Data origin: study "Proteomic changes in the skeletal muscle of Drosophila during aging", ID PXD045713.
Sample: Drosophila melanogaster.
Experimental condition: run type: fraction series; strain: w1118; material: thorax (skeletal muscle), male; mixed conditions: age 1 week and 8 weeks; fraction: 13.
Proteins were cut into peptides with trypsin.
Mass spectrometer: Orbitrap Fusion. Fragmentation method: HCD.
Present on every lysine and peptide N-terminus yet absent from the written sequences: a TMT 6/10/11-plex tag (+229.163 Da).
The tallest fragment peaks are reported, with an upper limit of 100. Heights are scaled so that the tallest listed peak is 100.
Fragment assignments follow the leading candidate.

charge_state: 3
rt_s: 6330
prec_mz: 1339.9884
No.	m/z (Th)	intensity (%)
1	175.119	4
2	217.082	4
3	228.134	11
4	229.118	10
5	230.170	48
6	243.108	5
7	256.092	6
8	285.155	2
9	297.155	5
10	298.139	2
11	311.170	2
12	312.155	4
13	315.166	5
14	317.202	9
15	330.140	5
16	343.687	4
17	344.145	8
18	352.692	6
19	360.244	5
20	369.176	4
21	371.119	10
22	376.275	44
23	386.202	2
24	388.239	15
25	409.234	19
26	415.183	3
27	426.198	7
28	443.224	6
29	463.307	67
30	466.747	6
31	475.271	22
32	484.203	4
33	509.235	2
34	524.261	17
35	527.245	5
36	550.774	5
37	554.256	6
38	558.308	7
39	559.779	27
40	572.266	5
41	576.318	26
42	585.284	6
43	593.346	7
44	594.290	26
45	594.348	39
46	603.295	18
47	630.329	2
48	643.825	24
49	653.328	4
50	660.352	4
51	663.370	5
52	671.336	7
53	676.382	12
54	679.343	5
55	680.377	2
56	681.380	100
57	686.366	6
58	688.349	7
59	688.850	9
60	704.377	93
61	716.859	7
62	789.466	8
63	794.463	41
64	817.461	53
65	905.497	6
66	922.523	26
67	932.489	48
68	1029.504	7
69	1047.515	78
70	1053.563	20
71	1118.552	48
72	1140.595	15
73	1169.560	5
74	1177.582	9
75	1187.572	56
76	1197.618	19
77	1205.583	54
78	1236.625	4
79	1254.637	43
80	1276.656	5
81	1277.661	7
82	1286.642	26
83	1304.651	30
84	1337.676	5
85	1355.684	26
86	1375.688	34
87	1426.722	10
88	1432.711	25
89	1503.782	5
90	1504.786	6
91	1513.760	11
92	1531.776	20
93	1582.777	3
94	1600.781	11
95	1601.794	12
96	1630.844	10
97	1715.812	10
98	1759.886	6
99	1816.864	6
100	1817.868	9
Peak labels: 217.082 internal-ES; 228.134 internal-NL; 229.118 internal-ID; 230.170 tag ion; 243.108 internal-AGN; 285.155 internal-GNL; 315.166 internal-SVAG; 317.202 b(1); 330.140 internal-SAGN; 344.145 internal-IDD; 360.244 a(2); 376.275 y(1); 386.202 internal-GNLT; 388.239 b(2); 415.183 internal-IDDA; 463.307 y(2); 475.271 b(3); 558.308 b(4)-H2O; 576.318 b(4); 594.348 y(3); 663.370 y(4)-H2O; 676.382 a(5); 681.380 y(4); 686.366 b(5)-H2O; 704.377 b(5); 789.466 a(6); 794.463 y(5); 817.461 b(6); 905.497 y(6)-NH3; 922.523 y(6); 932.489 b(7); 1029.504 b(8)-H2O; 1047.515 b(8); 1053.563 y(7); 1118.552 b(9); 1140.595 y(8); 1177.582 a(10); 1187.572 b(10)-H2O; 1197.618 y(9); 1205.583 b(10); 1236.625 y(10)-H2O; 1254.637 y(10); 1276.656 a(11); 1277.661 a(11) isotope; 1286.642 b(11)-H2O; 1304.651 b(11); 1337.676 y(11)-H2O; 1355.684 y(11); 1375.688 b(12); 1426.722 y(12); 1432.711 b(13); 1503.782 a(14); 1504.786 a(14) isotope; 1513.760 y(13); 1531.776 b(14); 1582.777 y(14)-H2O; 1600.781 y(14); 1601.794 y(14) isotope; 1630.844 b(15); 1715.812 y(15); 1759.886 b(16); 1816.864 y(16); 1817.868 y(16) isotope
Shortlist:
1. SASTQIDDASVAGVVESAGNLTDSSATGGSMQLSMSK - 0.99
Modified residues: only the fixed ones | Share of listed intensity explained: 83% | Bonds covered: 32 of 36 | Source protein: 3',5'-cyclic-AMP phosphodiesterase (dnc, P12252) | Location: 263-299 | Neutral mass: 4016.943 Da